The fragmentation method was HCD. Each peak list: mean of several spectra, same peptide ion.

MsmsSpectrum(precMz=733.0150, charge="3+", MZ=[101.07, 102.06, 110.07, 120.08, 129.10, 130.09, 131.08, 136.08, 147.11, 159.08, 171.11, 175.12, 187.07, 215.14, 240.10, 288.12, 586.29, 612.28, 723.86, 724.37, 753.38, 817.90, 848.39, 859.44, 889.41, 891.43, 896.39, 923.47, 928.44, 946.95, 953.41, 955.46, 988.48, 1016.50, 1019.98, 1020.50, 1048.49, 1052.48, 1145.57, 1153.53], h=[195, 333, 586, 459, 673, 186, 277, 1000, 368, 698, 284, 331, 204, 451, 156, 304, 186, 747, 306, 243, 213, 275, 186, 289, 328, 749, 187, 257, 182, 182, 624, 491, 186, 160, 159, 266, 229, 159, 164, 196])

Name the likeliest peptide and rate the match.
1. TGEQFERPVTVGYM[+15.9949]YM[+31.9898]LK (firm)

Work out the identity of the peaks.
mz,ion
147.11,y1
586.29,y4
896.39,y6
953.41,y7
1052.48,y8
1153.53,y9
753.38,y12++
817.90,y13++
891.43,y14++
955.46,y15++
1019.98,y16++
1048.49,y17++
159.08,b2
288.12,b3
848.39,b7
1145.57,b10
129.10,y1-H2O
130.09,y1-NH3
889.41,y7-CH4SO
988.48,y8-CH4SO
859.44,y14-CH4SO++
923.47,y15-CH4SO++
946.95,y15-NH3++
1016.50,y17-CH4SO++
723.86,b13-H2O++
131.08,a2
187.07,internal GE
101.07,immonium Q
102.06,immonium E
120.08,immonium F
136.08,immonium Y
724.37,b13-H2O++ 13C
1020.50,y16++ 13C

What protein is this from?
DNA-directed RNA polymerase subunit beta (rpoB, P0A8V2), residues 1217 to 1234.

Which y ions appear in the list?
y1, y4, y6, y7, y8, y9, y12, y13, y14, y15, y16 and y17.